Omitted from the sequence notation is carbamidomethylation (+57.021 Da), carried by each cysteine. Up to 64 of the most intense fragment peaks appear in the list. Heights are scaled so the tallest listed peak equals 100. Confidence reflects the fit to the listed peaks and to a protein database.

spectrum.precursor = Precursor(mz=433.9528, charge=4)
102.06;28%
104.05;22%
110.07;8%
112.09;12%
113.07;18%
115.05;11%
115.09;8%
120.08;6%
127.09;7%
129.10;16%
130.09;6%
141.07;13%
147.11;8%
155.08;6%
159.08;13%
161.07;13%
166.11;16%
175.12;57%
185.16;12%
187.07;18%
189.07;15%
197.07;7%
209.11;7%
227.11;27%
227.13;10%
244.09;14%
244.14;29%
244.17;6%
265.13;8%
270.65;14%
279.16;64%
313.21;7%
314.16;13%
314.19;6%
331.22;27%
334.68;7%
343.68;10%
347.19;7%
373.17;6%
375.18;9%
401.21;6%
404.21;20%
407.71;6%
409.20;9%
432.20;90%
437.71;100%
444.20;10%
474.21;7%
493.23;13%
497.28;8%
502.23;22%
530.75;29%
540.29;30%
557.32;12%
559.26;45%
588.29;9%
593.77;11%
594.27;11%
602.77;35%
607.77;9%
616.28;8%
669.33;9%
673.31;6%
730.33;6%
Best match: SRMGPSGGEGMEPERR
Conf.: 99%
Mods: none; Calculated mass: 1731.7781 Da; Precursor mass error: +2.3 ppm; Matched intensity: 83%; Bond coverage: 13 of 15; From protein: LIM and SH3 domain protein 1 (LASP1, Q14847); Location: 129-144; Order not shown by the fragments: S1-R2, P13-E14
Peaks accounted for:
* 102.06 = imm(E)
* 104.05 = imm(M)
* 112.09 = imm(R-NH3)
* 115.05 = int. GG
* 127.09 = int. GP-CO
* 155.08 = int. GP
* 159.08 = int. GE-CO
* 161.07 = int. MG-CO
* 166.11 = y2++
* 175.12 = y1
* 187.07 = int. GE
* 189.07 = int. MG
* 227.11 = b2-NH3
* 244.09 = int. GGE
* 244.14 = b2
* 265.13 = b5++
* 270.65 = y4-NH3++
* 279.16 = y4++
* 313.21 = y2-H2O
* 314.19 = y2-NH3
* 331.22 = y2
* 334.68 = y5-H2O++
* 343.68 = y5++
* 347.19 = a3
* 373.17 = y14++++
* 375.18 = b3
* 404.21 = a4
* 409.20 = y6++
* 432.20 = b4
* 437.71 = y7++
* 493.23 = y8-H2O++
* 502.23 = y8++
* 530.75 = y9++
* 540.29 = y4-NH3
* 557.32 = y4
* 559.26 = y10++
* 588.29 = a6
* 593.77 = y11-H2O++
* 594.27 = y11-H2O++ isotope
* 602.77 = y11++
* 616.28 = b6
* 669.33 = y5-NH3
* 673.31 = b7
* 730.33 = b8

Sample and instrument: Biological source: Homo sapiens. Conditions of this sample: method: Q Exactive, LC-MS/MS. Proteolysis was carried out with trypsin. Precursor fragmentation: HCD.